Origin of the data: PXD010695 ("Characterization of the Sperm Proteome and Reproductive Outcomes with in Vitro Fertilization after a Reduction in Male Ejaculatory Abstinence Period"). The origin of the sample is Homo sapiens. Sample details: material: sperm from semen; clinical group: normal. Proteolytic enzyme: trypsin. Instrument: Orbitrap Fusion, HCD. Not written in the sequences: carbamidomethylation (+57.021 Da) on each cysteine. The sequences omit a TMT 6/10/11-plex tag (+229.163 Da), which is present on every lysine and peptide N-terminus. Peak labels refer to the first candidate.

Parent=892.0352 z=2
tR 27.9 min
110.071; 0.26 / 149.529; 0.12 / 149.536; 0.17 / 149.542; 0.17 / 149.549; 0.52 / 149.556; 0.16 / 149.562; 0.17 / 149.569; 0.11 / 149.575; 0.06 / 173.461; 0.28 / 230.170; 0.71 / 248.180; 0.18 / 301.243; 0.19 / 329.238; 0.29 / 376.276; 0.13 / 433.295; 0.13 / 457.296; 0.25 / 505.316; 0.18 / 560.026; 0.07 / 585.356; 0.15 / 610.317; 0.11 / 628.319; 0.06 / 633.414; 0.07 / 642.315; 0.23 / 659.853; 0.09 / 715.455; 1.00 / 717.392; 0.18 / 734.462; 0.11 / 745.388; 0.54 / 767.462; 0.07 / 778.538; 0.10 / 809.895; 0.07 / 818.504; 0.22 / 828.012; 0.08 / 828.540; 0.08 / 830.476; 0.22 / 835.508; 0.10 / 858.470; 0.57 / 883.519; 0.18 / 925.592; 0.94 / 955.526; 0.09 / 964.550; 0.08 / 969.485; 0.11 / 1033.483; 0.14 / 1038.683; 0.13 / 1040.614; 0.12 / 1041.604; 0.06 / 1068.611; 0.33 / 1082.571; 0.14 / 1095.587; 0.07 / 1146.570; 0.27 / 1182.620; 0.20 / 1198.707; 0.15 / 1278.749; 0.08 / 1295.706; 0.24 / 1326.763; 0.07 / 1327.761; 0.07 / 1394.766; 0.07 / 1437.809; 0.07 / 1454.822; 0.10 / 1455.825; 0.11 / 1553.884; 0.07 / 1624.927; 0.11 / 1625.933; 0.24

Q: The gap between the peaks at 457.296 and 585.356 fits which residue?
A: The residue matching the gap of 128.060 is glutamine (Q), residue mass 128.059.

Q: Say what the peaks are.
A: 230.170 = intact tag | 301.243 = a1 | 329.238 = b1 | 457.296 = b2 | 505.316 = y2 | 585.356 = b3 | 715.455 = y4 | 717.392 = a4 | 745.388 = b4 | 778.538 = internal PLPLK | 818.504 = b10^2 | 828.540 = y5 | 830.476 = a5 | 858.470 = b5 | 883.519 = prec-NH3^2 | 925.592 = y6 | 955.526 = b6 | 1038.683 = y7 | 1040.614 = a7 | 1068.611 = b7 | 1198.707 = y8 | 1278.749 = b9 | 1326.763 = y9 | 1327.761 = y9 isotope | 1437.809 = y10-NH3 | 1454.822 = y10 | 1455.825 = y10 isotope

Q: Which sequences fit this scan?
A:
* VQQCIPLPLKE (99%)

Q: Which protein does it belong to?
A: IQ domain-containing protein F5 (IQCF5, A8MTL0), residues 138 to 148.

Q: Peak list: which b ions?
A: b1, b2, b3, b4, b5, b6, b7, b9 and b10.

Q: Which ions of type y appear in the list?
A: y2, y4, y5, y6, y7, y8, y9 and y10.

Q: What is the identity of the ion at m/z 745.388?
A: What appears at m/z 745.388 is b4, namely the first 4 residues (VQQC), charge 1+.